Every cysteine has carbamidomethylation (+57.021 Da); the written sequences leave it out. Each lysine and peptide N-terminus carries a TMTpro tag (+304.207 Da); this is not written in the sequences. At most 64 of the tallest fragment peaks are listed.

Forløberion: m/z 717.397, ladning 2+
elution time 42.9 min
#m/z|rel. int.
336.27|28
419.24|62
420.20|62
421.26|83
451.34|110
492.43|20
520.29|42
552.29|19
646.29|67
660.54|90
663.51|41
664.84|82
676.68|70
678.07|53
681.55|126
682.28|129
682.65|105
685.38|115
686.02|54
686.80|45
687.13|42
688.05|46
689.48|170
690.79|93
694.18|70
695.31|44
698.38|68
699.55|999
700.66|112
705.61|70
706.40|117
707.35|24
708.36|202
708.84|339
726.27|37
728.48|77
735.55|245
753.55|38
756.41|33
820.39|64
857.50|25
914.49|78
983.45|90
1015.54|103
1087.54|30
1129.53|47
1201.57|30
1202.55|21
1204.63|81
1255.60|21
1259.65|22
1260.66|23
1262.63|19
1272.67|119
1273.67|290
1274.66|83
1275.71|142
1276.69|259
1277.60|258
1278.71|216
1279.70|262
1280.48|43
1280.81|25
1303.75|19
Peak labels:
- y1, 451.34
- y3, 728.48
- y4, 857.50
- y5, 914.49
- y6, 1015.54
- b1, 419.24
- b2, 520.29
- b4, 706.40
- b5, 820.39
- b6, 983.45
- b4-NH3, 689.48
- a2, 492.43
- parent-H2O(2+), 708.84
- b4 isotope, 707.35
Best match: NTGENYK - 0.99
Mods: only the fixed ones
Elemental formula: C50[13C]14H102N12[15N]4O20
Intensity explained: 20%
Source protein: Cell division protein FtsI [Peptidoglycan synthetase] (KY5_2722c, A0A291Q7H5)
Position in protein: 288-294
Precursor neutral mass: 1432.779 Da
Stretches of unproven order: none

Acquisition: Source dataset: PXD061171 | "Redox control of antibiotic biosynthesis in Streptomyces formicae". The biological material was derived from Streptomyces formicae. The sample: material: whole-cell biomass; medium: SFM agar; time: 5 days growth. The protease used was trypsin. Instrument: Orbitrap Eclipse; fragmentation: CID. MS2 resolution: low (0.5 m/z tolerance).